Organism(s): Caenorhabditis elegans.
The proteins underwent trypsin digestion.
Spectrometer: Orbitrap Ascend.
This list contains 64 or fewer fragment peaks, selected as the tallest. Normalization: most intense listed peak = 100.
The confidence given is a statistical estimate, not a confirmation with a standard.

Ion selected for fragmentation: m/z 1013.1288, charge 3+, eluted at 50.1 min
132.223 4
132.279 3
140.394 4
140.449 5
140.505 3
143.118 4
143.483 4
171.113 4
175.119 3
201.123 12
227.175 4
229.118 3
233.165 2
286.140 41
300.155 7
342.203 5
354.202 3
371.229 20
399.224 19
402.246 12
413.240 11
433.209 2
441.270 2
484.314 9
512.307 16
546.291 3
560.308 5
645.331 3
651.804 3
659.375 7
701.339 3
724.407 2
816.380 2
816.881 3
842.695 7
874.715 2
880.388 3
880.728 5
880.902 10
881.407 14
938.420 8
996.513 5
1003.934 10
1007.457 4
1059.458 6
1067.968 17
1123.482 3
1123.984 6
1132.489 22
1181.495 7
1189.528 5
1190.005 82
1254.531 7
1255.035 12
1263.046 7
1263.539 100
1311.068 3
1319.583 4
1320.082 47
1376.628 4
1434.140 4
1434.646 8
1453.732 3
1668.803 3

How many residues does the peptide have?
25 residues in total.

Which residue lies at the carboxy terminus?
Arginine, i.e. R.

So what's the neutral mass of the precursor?
3036.365 Da, i.e. (m/z − 1.00728) × 3.

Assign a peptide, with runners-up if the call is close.
VADILFN[Deamidated]EQMDETEVEERNEQDVQR, 99%

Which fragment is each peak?
143.118 -> a2, 171.113 -> b2, 175.119 -> y1, 201.123 -> int(DI-CO), 227.175 -> int(IL), 229.118 -> int(DI), 286.140 -> b3, 300.155 -> int(ADI), 342.203 -> int(DIL), 371.229 -> a4, 399.224 -> b4, 402.246 -> y3, 413.240 -> int(ADIL), 484.314 -> a5, 512.307 -> b5, 645.331 -> y5, 651.804 -> y10^2, 659.375 -> b6, 701.339 -> y11^2, 816.380 -> y13^2, 816.881 -> y13^2+i, 880.902 -> y14^2, 881.407 -> y14^2+i, 938.420 -> y15^2, 1003.934 -> y16^2, 1007.457 -> prec-NH3^3, 1059.458 -> y17-NH3^2, 1067.968 -> y17^2, 1123.984 -> b19-NH3^2, 1181.495 -> y19-NH3^2, 1190.005 -> y19^2, 1254.531 -> y20-H2O^2, 1255.035 -> y20-NH3^2, 1263.539 -> y20^2, 1311.068 -> y21-H2O^2, 1320.082 -> y21^2, 1376.628 -> y22^2, 1434.140 -> y23^2, 1434.646 -> y23^2+i

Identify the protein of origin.
Condensin complex subunit dpy-26 (dpy-26, G5EGE9), residues 685 to 709.